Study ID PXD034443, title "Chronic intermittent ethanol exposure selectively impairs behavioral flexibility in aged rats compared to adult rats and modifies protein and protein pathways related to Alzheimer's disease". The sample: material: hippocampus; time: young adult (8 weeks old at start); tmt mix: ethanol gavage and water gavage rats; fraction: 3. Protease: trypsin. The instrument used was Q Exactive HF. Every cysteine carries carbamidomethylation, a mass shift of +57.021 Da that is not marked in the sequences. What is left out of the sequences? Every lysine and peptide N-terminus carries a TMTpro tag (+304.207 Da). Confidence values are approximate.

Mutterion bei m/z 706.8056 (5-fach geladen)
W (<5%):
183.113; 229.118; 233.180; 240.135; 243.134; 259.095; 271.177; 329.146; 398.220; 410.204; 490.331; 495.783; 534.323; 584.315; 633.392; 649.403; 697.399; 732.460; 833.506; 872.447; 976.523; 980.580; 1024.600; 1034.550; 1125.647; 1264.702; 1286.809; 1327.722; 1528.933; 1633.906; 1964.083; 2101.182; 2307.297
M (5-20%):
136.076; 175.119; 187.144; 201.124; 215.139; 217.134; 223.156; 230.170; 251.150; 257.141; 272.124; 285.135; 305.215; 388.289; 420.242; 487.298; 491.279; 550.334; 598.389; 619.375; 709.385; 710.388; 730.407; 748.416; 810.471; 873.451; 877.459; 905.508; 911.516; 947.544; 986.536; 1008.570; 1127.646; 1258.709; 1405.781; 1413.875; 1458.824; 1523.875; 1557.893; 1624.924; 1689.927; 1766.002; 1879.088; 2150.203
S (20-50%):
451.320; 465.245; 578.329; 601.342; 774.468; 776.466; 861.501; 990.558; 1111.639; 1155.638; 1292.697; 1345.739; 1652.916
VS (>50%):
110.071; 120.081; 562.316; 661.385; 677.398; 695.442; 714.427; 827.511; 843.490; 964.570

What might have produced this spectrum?
CIVVEEGKEILVGDVGVTITDPFK
Match probability: 99%

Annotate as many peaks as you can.
  120.081 immonium F
  695.442 y3
  677.398 b3
  578.329 b2
  1652.916 b9
  451.320 y1
  776.466 b4
  465.245 b1
  1766.002 b10
  598.389 y2
  619.375 EGK internal
  748.416 y11²⁺
  1879.088 b11
  905.508 b5
  1523.875 b8
  305.215 intact tag
  911.516 y5
  810.471 y4
  2150.203 b14
  550.334 a2
  1624.924 a9
  272.124 VGD internal
  649.403 a3
  1034.550 b6
  1264.702 y9-NH3
  980.580 b12-H2O²⁺
  1633.906 y13-H2O
  1024.600 y6
  329.146 GDVG internal
  732.460 GKEI internal
  1125.647 y7